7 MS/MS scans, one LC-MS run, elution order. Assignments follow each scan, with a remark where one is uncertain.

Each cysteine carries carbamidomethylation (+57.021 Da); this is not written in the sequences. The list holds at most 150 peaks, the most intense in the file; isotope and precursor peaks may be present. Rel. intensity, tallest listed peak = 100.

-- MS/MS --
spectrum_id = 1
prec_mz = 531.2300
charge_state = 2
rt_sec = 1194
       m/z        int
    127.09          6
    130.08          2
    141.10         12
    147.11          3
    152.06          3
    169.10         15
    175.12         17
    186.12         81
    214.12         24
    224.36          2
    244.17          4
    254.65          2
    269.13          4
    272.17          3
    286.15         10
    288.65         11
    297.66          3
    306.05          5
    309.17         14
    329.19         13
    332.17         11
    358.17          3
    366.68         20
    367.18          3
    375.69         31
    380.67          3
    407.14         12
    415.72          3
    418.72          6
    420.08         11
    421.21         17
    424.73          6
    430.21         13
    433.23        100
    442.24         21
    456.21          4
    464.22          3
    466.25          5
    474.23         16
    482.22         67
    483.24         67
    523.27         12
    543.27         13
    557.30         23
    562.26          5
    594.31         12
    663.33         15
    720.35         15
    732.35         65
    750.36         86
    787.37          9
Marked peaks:
mz,ion
175.12,y1
272.17,y2
329.19,y3
466.25,y4
523.27,y5
594.31,y6
297.66,y6²⁺
214.12,b2
663.33,y7-H3PO4
332.17,y7-H3PO4²⁺
750.36,y8-H3PO4
375.69,y8-H3PO4²⁺
186.12,a2
Candidates, best first:
1. NVSS[Phospho]AGHGPR - secure, 99%
Formula: C39H65N16O17P; Monoisotopic mass: 1060.4451 Da; From protein: GRB2-associated-binding protein 2 (GAB2, Q9UQC2)

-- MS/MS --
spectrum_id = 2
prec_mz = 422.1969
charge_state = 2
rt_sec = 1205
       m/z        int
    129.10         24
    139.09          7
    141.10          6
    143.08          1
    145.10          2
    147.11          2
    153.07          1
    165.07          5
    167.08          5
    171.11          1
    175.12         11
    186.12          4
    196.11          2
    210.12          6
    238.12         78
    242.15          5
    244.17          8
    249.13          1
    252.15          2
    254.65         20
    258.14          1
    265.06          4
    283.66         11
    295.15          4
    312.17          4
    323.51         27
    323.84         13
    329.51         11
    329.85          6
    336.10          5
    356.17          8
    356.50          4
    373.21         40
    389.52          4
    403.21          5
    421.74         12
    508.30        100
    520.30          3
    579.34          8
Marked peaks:
mz,ion
175.12,y1
508.30,y4
254.65,y4²⁺
579.34,y5
265.06,b2
336.10,b3
167.08,b2-H3PO4
238.12,b3-H3PO4
373.21,precursor-H3PO4²⁺
Candidates, best first:
1. S[Phospho]PAPVHR - favoured, 75%
2. another sequence or form - outside chance, 25%

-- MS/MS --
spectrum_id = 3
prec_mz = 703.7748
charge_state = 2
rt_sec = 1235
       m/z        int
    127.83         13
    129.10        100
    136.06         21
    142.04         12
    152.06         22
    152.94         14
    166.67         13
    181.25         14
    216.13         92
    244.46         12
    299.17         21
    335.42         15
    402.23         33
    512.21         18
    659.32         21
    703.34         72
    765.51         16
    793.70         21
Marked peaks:
mz,ion
402.23,y4
659.32,y6
216.13,b2
129.10,y1-H2O
299.17,b3-H3PO4
Candidates, best first:
1. SKT[Phospho]PSS[Phospho]PCPASK - favoured, 70%
2. SKT[Phospho]PS[Phospho]SPCPASK - outside chance, 15%
3. another sequence or form - outside chance, 15%
Localization is not certain.
From protein: Inner centromere protein (INCENP, Q9NQS7)

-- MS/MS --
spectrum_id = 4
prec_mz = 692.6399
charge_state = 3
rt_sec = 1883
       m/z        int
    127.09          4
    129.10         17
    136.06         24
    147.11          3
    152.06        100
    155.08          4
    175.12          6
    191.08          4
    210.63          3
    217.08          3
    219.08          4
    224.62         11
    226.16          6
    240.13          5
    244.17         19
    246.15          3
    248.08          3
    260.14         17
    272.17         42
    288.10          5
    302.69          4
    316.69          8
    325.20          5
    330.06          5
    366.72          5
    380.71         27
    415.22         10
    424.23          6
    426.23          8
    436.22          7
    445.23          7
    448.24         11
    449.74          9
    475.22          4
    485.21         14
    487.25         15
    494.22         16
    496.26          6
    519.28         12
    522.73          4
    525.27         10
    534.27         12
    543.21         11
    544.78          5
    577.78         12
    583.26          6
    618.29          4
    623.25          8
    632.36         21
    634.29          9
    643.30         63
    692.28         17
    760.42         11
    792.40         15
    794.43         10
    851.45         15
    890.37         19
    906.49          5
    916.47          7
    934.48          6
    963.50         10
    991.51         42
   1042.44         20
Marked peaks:
mz,ion
175.12,y1
272.17,y2
623.25,y5
543.21,y9²⁺
448.24,b4
224.62,b4²⁺
519.28,b5
260.14,b5²⁺
632.36,b6
316.69,b6²⁺
760.42,b7
380.71,b7²⁺
424.23,b8²⁺
934.48,b9
991.51,b10
496.26,b10²⁺
544.78,b11²⁺
525.27,y5-H3PO4
890.37,y8-H3PO4
494.22,y9-H3PO4²⁺
522.73,y10-H3PO4²⁺
415.22,b8-H2O²⁺
916.47,b9-H2O
487.25,b10-H2O²⁺
906.49,a9
127.09,int(GP-CO)
155.08,int(GP)
Candidates, best first:
1. RGPHALQSSGPPST[Phospho]PSS[Phospho]PR - favoured, 65%
2. RGPHALQSSGPPS[Phospho]TPSS[Phospho]PR - outside chance, 25%
Localization is not certain.
From protein: Transcription factor HIVEP2 (HIVEP2, P31629)

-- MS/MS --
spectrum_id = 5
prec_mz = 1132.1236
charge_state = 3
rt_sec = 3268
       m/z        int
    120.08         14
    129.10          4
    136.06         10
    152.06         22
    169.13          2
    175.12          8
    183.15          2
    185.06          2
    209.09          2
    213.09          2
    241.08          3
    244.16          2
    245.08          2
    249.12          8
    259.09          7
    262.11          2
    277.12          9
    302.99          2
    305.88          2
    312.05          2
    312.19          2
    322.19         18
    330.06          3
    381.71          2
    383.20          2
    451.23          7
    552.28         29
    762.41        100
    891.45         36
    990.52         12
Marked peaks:
mz,ion
175.12,y1
322.19,y2
451.23,y3
552.28,y4
762.41,y6
381.71,y6²⁺
891.45,y7
990.52,y8
277.12,b2
249.12,a2
241.08,int(EE-H2O)
245.08,int(DE)
259.09,int(EE)
312.19,int(PIT)
120.08,imm F
Candidates, best first:
1. FEEES[Phospho]KEPVADEEEEDSDDDVEPITEFR - uncertain, 45%
2. FEEESKEPVADEEEEDS[Phospho]DDDVEPITEFR - uncertain, 45%
Localization is not certain.
From protein: Methylosome subunit pICln (CLNS1A, P54105)

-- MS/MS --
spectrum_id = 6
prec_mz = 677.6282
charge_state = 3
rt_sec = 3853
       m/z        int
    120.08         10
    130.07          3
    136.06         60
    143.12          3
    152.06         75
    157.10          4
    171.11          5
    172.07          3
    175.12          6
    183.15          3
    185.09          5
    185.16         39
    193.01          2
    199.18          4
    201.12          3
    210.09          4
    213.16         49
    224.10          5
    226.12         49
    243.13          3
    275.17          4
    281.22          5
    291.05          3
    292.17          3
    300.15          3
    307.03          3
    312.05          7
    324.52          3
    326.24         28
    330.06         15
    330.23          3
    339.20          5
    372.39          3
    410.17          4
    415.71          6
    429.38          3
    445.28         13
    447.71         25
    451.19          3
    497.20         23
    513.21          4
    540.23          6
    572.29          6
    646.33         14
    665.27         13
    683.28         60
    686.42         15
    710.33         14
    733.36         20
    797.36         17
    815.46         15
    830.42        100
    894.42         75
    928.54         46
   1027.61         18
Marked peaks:
mz,ion
175.12,y1
540.23,y4
710.33,y6
797.36,y7
894.42,y8
447.71,y8²⁺
646.33,y6-CH4SO
733.36,y7-CH4SO
830.42,y8-CH4SO
415.71,y8-CH4SO²⁺
Candidates, best first:
1. S[Phospho]TSEGAWPQLPSGLSM[Oxidation]MR - uncertain, 40%
2. S[Phospho]TSEGAWPQLPSGLSMM[Oxidation]R - outside chance, 25%
3. STS[Phospho]EGAWPQLPSGLSM[Oxidation]MR - outside chance, 15%
4. ST[Phospho]SEGAWPQLPSGLSM[Oxidation]MR - outside chance, 10%
Localization is not certain.
From protein: Gasdermin-D (GSDMD, P57764)

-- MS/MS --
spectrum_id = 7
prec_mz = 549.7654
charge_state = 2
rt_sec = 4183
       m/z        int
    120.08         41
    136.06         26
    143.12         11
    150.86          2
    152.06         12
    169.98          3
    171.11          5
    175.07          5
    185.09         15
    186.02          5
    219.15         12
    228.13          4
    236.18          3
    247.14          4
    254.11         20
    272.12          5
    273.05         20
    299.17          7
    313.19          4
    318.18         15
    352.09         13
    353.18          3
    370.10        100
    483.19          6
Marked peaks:
mz,ion
186.02,y1
273.05,y2
370.10,y3
483.19,y4
171.11,b2
318.18,b3
175.07,y2-H3PO4
272.12,y3-H3PO4
352.09,y3-H2O
143.12,a2
185.09,int(PS)
219.15,int(FV-CO)
228.13,int(VQ)
247.14,int(FV)
299.17,int(VQA)
313.19,int(QAL)
120.08,imm F
Candidates, best first:
1. GLFVQALPSS[Phospho] - probable, 95%
Formula: C47H76N11O17P; Monoisotopic mass: 1097.5158 Da; From protein: MHC class II regulatory factor RFX1 (RFX1, P22670)

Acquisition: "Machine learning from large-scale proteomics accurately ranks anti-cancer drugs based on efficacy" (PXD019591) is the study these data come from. Sample: Homo sapiens. Conditions of this sample: material: cancer cell line. Proteins were subjected to digestion with trypsin. Note that the instrument was Q Exactive Plus.